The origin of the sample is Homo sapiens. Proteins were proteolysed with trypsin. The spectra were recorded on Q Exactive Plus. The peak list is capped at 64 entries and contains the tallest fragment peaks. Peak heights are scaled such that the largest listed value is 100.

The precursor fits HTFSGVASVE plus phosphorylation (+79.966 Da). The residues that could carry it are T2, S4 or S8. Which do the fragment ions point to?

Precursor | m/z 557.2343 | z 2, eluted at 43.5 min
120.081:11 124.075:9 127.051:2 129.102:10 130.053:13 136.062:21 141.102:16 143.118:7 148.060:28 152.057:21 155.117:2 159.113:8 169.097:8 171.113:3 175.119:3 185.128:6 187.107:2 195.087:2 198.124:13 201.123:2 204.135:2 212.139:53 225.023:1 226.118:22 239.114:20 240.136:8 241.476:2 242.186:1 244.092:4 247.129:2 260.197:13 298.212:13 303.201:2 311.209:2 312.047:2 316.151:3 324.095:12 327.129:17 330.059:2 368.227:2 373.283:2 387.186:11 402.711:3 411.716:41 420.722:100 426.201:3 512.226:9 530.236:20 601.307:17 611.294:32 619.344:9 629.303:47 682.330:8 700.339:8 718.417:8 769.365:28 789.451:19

Checked against b5 at 530.236, b6 at 629.303 and b7 at 700.339: S8 fits, no fit for S4. S8 accounts for b2 at 239.114, b5 at 530.236 and b6 at 629.303, which T2 cannot do. Result: site S8, HTFSGVAS(+79.97)VE.

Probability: 99%
What each peak is: 120.081 = imm F | 148.060 = y1 | 239.114 = b2 | 247.129 = y2 | 316.151 = y3-H3PO4 | 387.186 = y4-H3PO4 | 512.226 = b5-H2O | 530.236 = b5 | 601.307 = a6 | 611.294 = b6-H2O | 629.303 = b6 | 682.330 = b7-H2O | 700.339 = b7 | 769.365 = b8-H3PO4